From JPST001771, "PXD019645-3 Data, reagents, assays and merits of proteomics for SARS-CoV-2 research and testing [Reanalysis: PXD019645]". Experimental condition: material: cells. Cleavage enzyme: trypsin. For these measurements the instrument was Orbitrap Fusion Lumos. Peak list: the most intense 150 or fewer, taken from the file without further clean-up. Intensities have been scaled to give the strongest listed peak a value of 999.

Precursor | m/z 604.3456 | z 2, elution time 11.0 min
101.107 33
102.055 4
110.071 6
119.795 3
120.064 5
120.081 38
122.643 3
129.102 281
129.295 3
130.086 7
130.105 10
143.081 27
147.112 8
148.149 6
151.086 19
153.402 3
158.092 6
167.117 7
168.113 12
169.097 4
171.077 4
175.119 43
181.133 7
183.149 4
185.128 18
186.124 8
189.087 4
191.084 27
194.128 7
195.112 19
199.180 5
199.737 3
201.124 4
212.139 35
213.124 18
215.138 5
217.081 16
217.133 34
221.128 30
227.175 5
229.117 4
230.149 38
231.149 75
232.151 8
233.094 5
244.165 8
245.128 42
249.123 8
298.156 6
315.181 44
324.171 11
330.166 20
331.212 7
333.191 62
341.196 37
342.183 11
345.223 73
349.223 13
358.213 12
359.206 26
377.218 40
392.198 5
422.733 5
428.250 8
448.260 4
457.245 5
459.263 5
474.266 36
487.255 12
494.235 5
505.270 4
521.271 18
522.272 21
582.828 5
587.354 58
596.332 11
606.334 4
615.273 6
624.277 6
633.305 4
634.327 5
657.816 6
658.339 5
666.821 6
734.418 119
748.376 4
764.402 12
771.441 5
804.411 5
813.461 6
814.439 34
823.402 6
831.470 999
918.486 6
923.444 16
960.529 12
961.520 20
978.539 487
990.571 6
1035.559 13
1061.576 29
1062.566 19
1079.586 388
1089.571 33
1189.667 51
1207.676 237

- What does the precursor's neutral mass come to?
  From (m/z − 1.00728) × 2 we get 1206.677 Da.

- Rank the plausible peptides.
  {"KTFPFLEGLR": "secure, 99%"}

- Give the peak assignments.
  [(101.107, "a1"), (102.055, "E immonium"), (120.081, "F immonium"), (158.092, "y1-NH3"), (175.119, "y1"), (212.139, "b2-H2O"), (213.124, "b2-NH3"), (217.133, "internal FP-CO"), (221.128, "internal TF-CO"), (230.149, "b2"), (245.128, "internal FP"), (249.123, "internal TF"), (345.223, "y3"), (349.223, "a3"), (358.213, "internal PFL"), (359.206, "b3-H2O"), (377.218, "b3"), (392.198, "internal FPF"), (457.245, "b4-NH3"), (474.266, "b4"), (487.255, "internal PFLE"), (587.354, "y5"), (734.418, "b6"), (813.461, "y7-H2O"), (814.439, "y7-NH3"), (831.470, "y7"), (960.529, "y8-H2O"), (961.520, "y8-NH3"), (978.539, "y8"), (1061.576, "y9-H2O"), (1062.566, "y9-NH3"), (1079.586, "y9"), (1207.676, "p")]

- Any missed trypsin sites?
  It contains 1, located after K1.